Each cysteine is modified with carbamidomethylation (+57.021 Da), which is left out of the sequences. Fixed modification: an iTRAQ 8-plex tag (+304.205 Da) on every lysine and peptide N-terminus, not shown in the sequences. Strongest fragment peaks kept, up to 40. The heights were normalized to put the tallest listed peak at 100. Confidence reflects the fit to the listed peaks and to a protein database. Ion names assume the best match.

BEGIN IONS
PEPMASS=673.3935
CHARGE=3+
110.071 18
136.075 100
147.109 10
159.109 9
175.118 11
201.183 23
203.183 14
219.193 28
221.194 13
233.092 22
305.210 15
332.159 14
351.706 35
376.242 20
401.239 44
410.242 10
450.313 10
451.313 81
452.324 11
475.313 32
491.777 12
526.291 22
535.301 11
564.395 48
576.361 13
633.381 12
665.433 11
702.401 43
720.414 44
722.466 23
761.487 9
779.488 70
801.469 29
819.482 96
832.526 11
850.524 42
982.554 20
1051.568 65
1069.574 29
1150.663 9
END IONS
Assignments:
y1 +K	451.313
y2 +L	564.395
y4 +GT	722.466
y5 +G	779.488
y6 +A	850.524
b2 +AV	475.313
b3 +T	576.361
b4 +G	633.381
b5 +S	720.414
b6 +V	819.482
b8 +YS	1069.574
b5-H2O	702.401
b6-H2O	801.469
b8-H2O	1051.568
imm(Y)	136.075
cleaved tag	305.210
Match: AVTGSVYSVAGGTLK
Chance of being right: 50%
Competing matches: AVTGSVYSVAGGTIK (confidence 50%)

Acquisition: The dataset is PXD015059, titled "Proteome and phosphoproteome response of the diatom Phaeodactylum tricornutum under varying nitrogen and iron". Sampled organism(s): Phaeodactylum tricornutum. The sample: material: cells. Enzymatic digestion was performed using trypsin. Instrument: LTQ Orbitrap Velos.